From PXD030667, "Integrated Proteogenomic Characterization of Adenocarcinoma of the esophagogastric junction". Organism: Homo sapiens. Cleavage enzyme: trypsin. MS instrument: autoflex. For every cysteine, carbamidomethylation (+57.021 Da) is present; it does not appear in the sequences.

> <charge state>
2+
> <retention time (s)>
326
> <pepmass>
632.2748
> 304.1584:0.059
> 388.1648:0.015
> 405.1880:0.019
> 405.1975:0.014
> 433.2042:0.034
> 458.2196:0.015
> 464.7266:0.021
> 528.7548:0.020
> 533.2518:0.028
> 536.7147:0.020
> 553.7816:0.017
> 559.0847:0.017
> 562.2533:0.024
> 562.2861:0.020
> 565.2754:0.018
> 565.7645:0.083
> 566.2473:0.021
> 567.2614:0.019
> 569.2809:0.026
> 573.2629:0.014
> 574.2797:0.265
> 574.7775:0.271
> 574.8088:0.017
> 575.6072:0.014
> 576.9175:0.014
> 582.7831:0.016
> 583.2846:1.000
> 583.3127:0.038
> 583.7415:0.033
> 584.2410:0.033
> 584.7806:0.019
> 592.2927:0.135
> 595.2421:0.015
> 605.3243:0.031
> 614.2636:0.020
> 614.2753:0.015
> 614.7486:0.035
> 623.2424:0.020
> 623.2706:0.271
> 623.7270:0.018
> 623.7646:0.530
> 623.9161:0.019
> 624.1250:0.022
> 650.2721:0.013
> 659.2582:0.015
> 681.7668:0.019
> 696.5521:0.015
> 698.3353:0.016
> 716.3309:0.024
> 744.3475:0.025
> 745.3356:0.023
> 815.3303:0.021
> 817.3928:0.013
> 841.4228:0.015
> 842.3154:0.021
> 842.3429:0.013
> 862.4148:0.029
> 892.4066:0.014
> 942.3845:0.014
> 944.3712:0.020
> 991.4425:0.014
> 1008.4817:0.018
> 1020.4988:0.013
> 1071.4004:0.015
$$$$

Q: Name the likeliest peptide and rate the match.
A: QHRLS(+79.97)EEER
Assignment confidence: 99%
Other candidates: none

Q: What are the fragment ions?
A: 304.1584: y(2); 405.1975: b(3)-NH3; 433.2042: y(3); 536.7147: b(8)-NH3^2+; 562.2533: y(4); 583.2846: parent-H3PO4^2+; 623.2706: parent-H2O^2+; 623.7646: parent-NH3^2+; 744.3475: y(6)-H3PO4; 842.3429: y(6); 862.4148: b(7)-H3PO4; 942.3845: b(7)-H2O; 991.4425: b(8)-H3PO4

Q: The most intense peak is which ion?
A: The ion parent-H3PO4^2+ gives the peak at m/z 583.2846; it corresponds to the whole peptide after loss of phosphoric acid.

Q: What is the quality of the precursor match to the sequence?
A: Error in ppm: -4.3 (calculated m/z 632.2775).

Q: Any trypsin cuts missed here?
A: Uncut after R3; total 1.

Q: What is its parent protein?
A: Splicing factor YJU2 (YJU2, Q9BW85), residues 175 to 183.